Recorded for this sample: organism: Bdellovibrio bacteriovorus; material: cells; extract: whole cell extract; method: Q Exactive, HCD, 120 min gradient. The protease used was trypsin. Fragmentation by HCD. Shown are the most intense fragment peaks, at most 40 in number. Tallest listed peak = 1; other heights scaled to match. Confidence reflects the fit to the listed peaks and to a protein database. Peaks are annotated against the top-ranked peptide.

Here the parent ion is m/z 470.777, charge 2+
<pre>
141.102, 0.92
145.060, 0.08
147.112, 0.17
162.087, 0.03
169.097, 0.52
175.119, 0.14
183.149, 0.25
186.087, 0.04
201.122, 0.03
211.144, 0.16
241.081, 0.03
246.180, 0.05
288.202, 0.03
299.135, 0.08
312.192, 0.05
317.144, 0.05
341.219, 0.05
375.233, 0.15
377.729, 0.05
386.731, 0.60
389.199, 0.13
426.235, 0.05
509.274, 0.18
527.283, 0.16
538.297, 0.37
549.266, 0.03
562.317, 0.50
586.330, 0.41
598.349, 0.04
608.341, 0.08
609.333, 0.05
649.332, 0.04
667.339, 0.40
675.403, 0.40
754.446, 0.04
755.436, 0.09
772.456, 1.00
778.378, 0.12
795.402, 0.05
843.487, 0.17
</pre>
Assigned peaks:
  141.102 a2
  147.112 y1
  169.097 b2
  183.149 internal PL-CO
  201.122 internal TV
  211.144 internal PL
  246.180 y2
  299.135 internal TNT-H2O
  312.192 internal PLT
  317.144 internal TNT
  377.729 y7-H2O++
  386.731 y7++
  426.235 internal PLTN
  527.283 internal PLTNT
  562.317 y5
  675.403 y6
  754.446 y7-H2O
  772.456 y7
  843.487 y8
Peptide call: PAPLTNTVK [99%]
Elemental formula: C42H73N11O13
Calculated monoisotopic mass: 939.5389 Da
Matched intensity: 67%
Observed mass: 939.539 Da
Order taken from the database: T5-T7